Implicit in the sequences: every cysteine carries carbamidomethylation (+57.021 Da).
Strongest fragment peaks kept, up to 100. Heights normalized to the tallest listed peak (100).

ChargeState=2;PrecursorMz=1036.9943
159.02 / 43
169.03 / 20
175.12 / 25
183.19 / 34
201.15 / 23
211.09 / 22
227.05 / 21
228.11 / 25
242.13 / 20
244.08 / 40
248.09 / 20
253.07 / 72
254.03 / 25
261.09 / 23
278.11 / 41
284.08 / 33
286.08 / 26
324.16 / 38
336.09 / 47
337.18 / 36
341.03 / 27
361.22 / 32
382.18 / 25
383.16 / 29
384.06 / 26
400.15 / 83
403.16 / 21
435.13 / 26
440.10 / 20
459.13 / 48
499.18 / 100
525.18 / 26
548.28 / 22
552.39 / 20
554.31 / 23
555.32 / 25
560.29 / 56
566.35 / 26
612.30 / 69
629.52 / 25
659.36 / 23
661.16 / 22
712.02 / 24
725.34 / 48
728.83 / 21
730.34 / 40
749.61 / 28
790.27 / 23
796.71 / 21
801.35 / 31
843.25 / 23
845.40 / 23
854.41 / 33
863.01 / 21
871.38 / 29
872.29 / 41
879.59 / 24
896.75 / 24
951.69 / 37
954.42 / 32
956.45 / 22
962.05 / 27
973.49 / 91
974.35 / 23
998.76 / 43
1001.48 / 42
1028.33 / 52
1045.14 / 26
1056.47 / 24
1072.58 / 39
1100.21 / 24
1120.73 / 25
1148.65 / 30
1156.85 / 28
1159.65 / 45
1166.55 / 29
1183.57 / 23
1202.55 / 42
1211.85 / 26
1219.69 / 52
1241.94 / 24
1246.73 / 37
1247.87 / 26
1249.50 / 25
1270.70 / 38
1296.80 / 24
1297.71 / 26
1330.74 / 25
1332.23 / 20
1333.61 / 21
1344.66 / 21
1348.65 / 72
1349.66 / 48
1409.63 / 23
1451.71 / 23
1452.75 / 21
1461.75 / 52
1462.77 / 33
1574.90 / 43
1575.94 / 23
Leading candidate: DHM[Oxidation]VLLEFVTAAGITHGMD
Posterior probability: 0.99
Modified residues: oxidation on M3; Molecular formula: C90H141N23O29S2; Theoretical neutral mass: 2071.9707 Da; Mass error: +1.6 ppm; Cleavages seen: 13 of 18; Protein's organism: Aequorea victoria; Precursor neutral mass: 2071.974 Da; Termini: one end was not made by the enzyme; Residues the ladder does not order: D1-H2, G13-I14, H16-D19
Identified fragments: 248.09 (y2-NH3) | 253.07 (b2) | 382.18 (b3-H2O) | 400.15 (b3) | 459.13 (y4) | 499.18 (b4) | 560.29 (y5) | 612.30 (b5) | 725.34 (b6) | 730.34 (y7) | 801.35 (y8) | 854.41 (b7) | 872.29 (y9) | 973.49 (y10) | 974.35 (y10 13C) | 1001.48 (b8) | 1028.33 (p-H2O 2+) | 1072.58 (y11) | 1183.57 (b10-H2O) | 1219.69 (y12) | 1348.65 (y13) | 1349.66 (y13 13C) | 1461.75 (y14) | 1462.77 (y14 13C) | 1574.90 (y15) | 1575.94 (y15 13C)

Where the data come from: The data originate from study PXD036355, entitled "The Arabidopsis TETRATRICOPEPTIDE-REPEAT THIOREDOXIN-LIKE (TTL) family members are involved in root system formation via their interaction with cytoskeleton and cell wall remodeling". organism=Arabidopsis thaliana. The study examines how TTL3 and related TTL family members in Arabidopsis control lateral root formation, brassinosteroid response and cell wall properties. For proteomics, TTL3-GFP complexes were immunoprecipitated from seedlings and compared with free GFP controls to identify interacting proteins. The sample: material: seedlings (2-week-old); extract: anti-GFP immunoprecipitate. Digestion: trypsin. The mass spectrometer used for acquisition was Orbitrap Fusion. The fragment scans are low resolution (about ±0.5 m/z).